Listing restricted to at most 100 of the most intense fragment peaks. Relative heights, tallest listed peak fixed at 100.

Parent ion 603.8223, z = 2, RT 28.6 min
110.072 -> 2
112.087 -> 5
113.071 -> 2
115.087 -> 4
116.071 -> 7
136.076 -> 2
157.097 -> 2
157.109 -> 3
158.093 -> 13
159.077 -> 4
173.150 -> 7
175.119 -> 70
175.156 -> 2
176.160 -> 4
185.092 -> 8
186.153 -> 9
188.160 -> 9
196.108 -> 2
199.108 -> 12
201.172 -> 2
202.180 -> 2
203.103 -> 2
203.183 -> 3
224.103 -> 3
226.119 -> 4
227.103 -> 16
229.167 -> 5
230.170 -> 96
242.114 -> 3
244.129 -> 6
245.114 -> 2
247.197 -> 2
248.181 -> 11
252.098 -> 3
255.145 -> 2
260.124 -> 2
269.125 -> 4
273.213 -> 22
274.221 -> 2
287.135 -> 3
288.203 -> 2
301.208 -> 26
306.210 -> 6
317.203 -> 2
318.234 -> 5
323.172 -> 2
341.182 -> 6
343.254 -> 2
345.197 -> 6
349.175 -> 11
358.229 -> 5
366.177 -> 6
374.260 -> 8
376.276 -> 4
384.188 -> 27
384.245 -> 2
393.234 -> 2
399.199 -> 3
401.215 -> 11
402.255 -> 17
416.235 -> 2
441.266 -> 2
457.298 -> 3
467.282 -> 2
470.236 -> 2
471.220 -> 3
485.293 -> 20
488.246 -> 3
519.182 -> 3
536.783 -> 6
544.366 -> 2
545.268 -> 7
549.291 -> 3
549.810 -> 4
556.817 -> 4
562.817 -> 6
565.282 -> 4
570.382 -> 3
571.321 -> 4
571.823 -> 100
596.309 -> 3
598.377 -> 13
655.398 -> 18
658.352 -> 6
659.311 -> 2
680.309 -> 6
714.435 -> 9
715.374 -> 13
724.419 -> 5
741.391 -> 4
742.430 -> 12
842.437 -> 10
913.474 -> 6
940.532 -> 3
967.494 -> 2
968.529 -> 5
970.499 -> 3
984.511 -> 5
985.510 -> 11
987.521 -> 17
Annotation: y(1) = 175.119, y(3) = 401.215, y(4) = 488.246, y(5) = 545.268, y(6) = 658.352, b(1) = 301.208, b(2) = 402.255, b(3) = 549.291, y(1)-H2O = 157.109, y(1)-NH3 = 158.093, y(2)-NH3 = 287.135, y(3)-NH3 = 384.188, y(4)-H2O = 470.236, y(4)-NH3 = 471.220, y(7)-CH4SO = 741.391, y(8)-CH4SO = 842.437, b(2)-H2O = 384.245, b(3)-CH4SO = 485.293, b(4)-CH4SO = 598.377, b(5)-CH4SO = 655.398, b(6)-CH4SO = 742.430, b(8)-CH4SO = 968.529, a(1) = 273.213, a(2) = 374.260, parent-CH4SO++ = 571.823, int. GSP-H2O = 224.103, int. GSP = 242.114, immonium R-NH3 = 112.087, whole tag = 230.170
Call: (tmt)-ATM(ox)LGSPER, probability 99%
Calculated monoisotopic mass: 1205.6277 Da
Mass error: +1.9 ppm
Explained intensity: 61%
Backbone bonds with an ion: 7 of 8
Neutral mass: 1205.630 Da

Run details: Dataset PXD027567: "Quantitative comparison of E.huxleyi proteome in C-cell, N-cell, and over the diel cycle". The sample material stems from Emiliania huxleyi. The peptides come from proteins digested with trypsin. Peptides were fragmented with HCD and the spectra were recorded on Q Exactive HF.